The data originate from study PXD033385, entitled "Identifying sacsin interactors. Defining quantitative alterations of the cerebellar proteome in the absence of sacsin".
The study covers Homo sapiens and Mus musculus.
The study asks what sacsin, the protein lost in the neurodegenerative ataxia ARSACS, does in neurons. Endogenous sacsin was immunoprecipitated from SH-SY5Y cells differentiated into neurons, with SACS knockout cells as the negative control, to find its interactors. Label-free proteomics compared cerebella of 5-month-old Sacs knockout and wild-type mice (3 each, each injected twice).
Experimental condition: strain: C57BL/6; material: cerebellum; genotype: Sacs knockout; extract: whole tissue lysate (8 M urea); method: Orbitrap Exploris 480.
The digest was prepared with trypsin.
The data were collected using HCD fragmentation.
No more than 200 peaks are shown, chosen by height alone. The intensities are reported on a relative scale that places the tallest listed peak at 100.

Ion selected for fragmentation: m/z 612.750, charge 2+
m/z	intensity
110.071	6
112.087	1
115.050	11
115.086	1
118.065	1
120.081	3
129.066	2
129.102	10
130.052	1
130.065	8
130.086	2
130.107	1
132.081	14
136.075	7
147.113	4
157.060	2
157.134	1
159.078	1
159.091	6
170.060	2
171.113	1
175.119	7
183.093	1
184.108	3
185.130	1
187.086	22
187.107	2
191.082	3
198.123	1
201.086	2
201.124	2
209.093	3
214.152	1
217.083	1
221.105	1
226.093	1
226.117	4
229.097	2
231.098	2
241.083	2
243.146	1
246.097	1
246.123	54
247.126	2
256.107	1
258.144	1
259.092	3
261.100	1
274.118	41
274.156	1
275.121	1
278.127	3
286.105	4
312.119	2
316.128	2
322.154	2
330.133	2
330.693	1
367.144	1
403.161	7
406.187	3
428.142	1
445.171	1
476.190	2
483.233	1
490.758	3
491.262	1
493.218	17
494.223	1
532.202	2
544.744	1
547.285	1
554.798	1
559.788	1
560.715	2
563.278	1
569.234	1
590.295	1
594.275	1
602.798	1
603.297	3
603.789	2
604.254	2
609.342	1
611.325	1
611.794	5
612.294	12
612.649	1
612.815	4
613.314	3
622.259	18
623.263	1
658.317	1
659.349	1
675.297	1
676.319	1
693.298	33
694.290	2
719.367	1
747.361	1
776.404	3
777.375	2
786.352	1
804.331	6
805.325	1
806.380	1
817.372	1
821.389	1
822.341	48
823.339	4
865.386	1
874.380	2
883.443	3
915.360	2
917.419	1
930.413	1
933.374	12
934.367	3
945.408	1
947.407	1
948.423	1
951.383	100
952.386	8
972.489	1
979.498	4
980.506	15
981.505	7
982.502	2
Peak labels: 175.119 (y1 +R) | 278.127 (y2 +C) | 406.187 (y3 +Q) | 493.218 (y4 +S) | 622.259 (y5 +E) | 693.298 (y6 +A) | 822.341 (y7 +E) | 951.383 (y8 +E) | 476.190 (y8++) | 569.234 (y9++ +W) | 274.118 (b2 +SW) | 403.161 (b3 +E) | 532.202 (b4 +E) | 261.100 (y2-NH3) | 604.254 (y5-H2O) | 804.331 (y7-H2O) | 933.374 (y8-H2O) | 256.107 (b2-H2O) | 246.123 (a2) | 201.086 (int EA) | 217.083 (int ES) | 231.098 (int EE-CO) | 241.083 (int EE-H2O) | 259.092 (int EE) | 316.128 (int WE) | 445.171 (int WEE) | 112.087 (R-NH3 immonium) | 159.091 (W immonium) | 247.126 (a2 M+1) | 275.121 (b2 M+1) | 494.223 (y4 M+1) | 623.263 (y5 M+1) | 823.339 (y7 M+1) | 952.386 (y8 M+1)
Putative peptide: SWEEAESQCR (99%)
PTMs: none
Bonds covered: 9 of 9
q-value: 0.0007
Source protein: Brevican core protein (Bcan, Q61361)
Organism: Mus musculus
Observed mass: 1223.485 Da
Order not shown by the fragments: none